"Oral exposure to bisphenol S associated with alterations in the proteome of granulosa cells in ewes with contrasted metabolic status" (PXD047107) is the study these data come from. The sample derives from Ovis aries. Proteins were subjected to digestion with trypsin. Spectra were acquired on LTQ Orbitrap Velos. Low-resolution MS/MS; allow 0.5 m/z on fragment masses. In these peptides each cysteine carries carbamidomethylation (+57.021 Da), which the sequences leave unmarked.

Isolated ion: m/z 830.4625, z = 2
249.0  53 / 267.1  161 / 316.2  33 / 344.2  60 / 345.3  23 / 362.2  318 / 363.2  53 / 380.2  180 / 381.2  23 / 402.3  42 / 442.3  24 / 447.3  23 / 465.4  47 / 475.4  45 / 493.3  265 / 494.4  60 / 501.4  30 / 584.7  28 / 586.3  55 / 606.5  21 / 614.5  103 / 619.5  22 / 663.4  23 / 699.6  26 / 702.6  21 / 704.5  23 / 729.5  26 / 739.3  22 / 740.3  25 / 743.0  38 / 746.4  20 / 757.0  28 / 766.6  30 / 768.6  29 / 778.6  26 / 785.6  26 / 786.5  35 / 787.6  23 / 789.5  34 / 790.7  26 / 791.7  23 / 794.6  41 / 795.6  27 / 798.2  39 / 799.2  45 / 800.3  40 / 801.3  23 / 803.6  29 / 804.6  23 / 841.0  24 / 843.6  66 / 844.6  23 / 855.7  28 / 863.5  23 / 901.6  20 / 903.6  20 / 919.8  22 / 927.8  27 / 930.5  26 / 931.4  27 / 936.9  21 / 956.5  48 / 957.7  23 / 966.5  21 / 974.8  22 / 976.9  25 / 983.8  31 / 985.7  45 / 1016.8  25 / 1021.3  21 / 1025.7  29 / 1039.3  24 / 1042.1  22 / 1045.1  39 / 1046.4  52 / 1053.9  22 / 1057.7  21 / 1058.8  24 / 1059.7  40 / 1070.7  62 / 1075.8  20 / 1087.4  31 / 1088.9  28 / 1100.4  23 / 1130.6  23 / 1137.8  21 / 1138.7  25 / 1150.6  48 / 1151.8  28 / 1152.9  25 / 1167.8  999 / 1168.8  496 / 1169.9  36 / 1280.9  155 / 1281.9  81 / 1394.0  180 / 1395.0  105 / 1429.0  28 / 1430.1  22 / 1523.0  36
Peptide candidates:
1. HELLPNLNDLVAVGR (99%)
Molecular formula: C73H122N22O22
Theoretical neutral mass: 1658.9104 Da
Precursor error: +0.0 ppm
Matched intensity: 62%
Bonds covered: 11 of 14
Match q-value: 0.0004
Neutral mass: 1658.910 Da
Assigned peaks: b2 = 267.1, b3-H2O = 362.2, b3-H2O M+1 = 363.2, b3 = 380.2, b3 M+1 = 381.2, y4 = 402.3, a4 = 465.4, b4-H2O = 475.4, b4 = 493.3, b4 M+1 = 494.4, y5 = 501.4, y6 = 614.5, b6 = 704.5, y7 = 729.5, y8 = 843.6, y8 M+1 = 844.6, y10 = 1070.7, y11 = 1167.8, y11 M+1 = 1168.8, y12 = 1280.9, y12 M+1 = 1281.9, y13 = 1394.0, y13 M+1 = 1395.0, y14 = 1523.0